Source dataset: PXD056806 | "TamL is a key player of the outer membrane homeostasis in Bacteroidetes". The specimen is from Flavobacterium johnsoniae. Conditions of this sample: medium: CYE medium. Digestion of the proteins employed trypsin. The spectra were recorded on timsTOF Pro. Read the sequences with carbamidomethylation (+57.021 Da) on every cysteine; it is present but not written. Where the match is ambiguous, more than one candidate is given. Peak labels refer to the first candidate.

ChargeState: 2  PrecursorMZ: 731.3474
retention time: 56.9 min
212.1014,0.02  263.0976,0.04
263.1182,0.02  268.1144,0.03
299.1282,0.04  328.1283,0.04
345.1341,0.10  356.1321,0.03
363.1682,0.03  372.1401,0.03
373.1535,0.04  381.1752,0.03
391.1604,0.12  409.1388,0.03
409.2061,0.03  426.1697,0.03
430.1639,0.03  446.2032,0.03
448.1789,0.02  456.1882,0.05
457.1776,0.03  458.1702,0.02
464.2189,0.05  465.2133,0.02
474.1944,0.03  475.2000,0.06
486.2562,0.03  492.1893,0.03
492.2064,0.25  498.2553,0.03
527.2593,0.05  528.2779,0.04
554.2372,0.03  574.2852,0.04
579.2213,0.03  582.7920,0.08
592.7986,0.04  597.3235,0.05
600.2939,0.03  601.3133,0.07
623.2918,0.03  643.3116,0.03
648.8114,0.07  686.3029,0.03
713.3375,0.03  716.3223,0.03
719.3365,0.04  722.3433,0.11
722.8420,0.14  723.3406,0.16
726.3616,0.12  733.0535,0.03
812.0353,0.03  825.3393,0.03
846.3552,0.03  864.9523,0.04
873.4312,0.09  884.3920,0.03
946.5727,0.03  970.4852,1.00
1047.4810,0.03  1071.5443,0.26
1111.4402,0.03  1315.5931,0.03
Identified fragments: 498.2553: y4; 597.3235: y5 +V; 726.3616: y6 +E; 873.4312: y7 +F; 970.4852: y8 +P; 1071.5443: y9 +T; 600.2939: y10++ +Q; 263.0976: b2 +FD; 391.1604: b3 +Q; 492.2064: b4 +T; 1315.5931: b11; 527.2593: y9-H2O++; 648.8114: y11-H2O++; 373.1535: b3-H2O; 474.1944: b4-H2O; 1047.4810: b9-H2O; 363.1682: a3; 722.3433: parent-H2O++; 722.8420: parent-NH3++; 574.2852: int. PFEVT; 723.3406: parent-NH3++ isotope
Candidate: FDQTPFEVTYSK - 0.99
Mods: none; Chemical formula: C68H96N14O22; Calculated mass: 1460.6824 Da; Error: -1.4 ppm; Bond coverage: 8 of 11; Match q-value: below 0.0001; Protein: Cytochrome c-type biogenesis protein CcsB (SAMN05444388_11031, A0A1M5SLW5); Protein's organism: Flavobacterium johnsoniae; Observed mass: 1460.680 Da; Residues whose order the peaks leave open: F1-D2, T9-S11